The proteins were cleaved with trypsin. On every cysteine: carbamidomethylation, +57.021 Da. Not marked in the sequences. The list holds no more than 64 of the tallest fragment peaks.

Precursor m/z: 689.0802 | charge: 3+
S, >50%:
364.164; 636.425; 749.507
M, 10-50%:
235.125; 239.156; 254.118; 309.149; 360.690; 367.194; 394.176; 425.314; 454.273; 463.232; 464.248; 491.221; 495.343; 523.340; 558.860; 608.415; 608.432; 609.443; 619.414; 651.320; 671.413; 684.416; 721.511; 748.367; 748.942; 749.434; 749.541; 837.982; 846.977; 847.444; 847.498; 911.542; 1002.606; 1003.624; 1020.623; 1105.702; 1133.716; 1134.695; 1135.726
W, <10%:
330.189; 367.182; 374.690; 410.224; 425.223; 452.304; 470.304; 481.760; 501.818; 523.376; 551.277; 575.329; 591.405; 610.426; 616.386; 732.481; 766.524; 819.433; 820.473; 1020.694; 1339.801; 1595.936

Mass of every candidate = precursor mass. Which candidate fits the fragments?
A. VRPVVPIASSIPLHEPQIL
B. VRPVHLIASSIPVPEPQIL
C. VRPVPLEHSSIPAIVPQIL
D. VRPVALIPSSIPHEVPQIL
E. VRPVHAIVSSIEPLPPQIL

Answer: D
b and y ion matches: 4 for A, 4 for B, 5 for C, 10 for D and 4 for E.

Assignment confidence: high
Fragment ions: b6 at 636.425; b7 at 749.507; PHE internal at 364.164; b5 at 523.340; a7 at 721.511; a6 at 608.432; PHEV internal at 463.232; b2-NH3 at 239.156; b11 at 1133.716; b14++ at 748.942; a5 at 495.343; b10 at 1020.623; b10-H2O at 1002.606; b13++ at 684.416; b16-H2O++ at 837.982; b10-H2O++ at 501.818; b15 at 1595.936; y4 at 470.304; b4 at 452.304; b7-NH3 at 732.481